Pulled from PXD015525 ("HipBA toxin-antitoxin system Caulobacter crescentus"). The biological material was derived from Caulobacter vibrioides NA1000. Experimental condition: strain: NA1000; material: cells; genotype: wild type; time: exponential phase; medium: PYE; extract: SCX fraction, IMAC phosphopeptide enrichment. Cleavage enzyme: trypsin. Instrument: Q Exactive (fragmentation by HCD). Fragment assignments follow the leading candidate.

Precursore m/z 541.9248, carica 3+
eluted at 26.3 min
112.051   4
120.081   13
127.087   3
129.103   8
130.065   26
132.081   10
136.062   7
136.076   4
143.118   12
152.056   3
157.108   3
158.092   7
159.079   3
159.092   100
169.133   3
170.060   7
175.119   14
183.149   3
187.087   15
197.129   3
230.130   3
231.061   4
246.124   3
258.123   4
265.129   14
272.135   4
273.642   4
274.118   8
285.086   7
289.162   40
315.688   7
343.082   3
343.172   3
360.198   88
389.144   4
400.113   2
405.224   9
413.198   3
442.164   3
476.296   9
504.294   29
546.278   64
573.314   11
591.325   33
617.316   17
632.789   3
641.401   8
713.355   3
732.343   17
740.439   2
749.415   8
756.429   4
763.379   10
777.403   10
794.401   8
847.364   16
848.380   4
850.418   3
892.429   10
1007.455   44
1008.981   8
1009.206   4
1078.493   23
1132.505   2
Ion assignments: 175.12: y1; 289.16: y3; 360.20: y4; 546.28: y5; 273.64: y5^2; 617.32: y6; 732.34: y7; 847.36: y8; 405.22: b3; 504.29: b4; 591.33: b5; 777.40: b6; 892.43: b7; 1007.46: b8; 1078.49: b9; 632.79: b10^2; 157.11: y1-18; 158.09: y1-17; 272.14: y3-17; 343.17: y4-17; 265.13: y5-17^2; 573.31: b5-18; 476.30: a4; 230.13: AW-28 internal; 231.06: DD internal; 246.12: SW-28 internal; 258.12: AW internal; 274.12: SW internal; 389.14: SWD internal; 120.08: imm. F; 159.09: imm. W
Possible identities:
- RFTVSWDDAWAGGR 0.99
Mods: none
Theoretical neutral mass: 1622.7590 Da
Error: -3.9 ppm
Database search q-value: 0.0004
Source protein: Uncharacterized protein (CCNA_03557, A0A0H3CBW5)
Location: 196-209
Species: Caulobacter vibrioides
Neutral mass: 1622.753 Da